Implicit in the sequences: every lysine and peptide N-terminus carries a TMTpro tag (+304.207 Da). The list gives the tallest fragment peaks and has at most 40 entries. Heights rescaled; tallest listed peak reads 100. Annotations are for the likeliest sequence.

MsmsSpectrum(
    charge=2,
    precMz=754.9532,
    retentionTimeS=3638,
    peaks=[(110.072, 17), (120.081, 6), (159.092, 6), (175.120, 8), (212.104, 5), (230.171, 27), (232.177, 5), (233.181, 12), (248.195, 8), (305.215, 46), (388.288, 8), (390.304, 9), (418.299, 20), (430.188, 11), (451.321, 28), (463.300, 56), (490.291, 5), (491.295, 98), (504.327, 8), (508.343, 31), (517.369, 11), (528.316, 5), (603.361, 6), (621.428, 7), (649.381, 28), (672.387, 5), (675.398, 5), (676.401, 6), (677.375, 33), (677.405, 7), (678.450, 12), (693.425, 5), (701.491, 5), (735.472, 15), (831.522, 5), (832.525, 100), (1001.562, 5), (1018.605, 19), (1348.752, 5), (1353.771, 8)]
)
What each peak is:
- y1 +K, 451.321
- y2 +G, 508.343
- y3 +L, 621.428
- y4 +G, 678.450
- y5 +G, 735.472
- y6 +P, 832.525
- y7 +W, 1018.605
- b1 +W, 491.295
- b2 +W, 677.375
- b6, 1001.562
- a1, 463.300
- a2, 649.381
- internal PGG, 212.104
- imm W, 159.092
- tag ion, 305.215
Rank 1: WWPGGLGK
Confidence in the match: 99%
Modifications: only the fixed ones
Precursor error: +8.1 ppm
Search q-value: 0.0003
Measured neutral mass: 1507.892 Da
Order not shown by the fragments: none

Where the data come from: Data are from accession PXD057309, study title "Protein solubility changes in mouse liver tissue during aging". Sample: Mus musculus. The sample: run type: fraction series; material: liver; fraction: 22. The protease here was trypsin. Mass spectrometer Orbitrap Exploris 480, fragmentation HCD.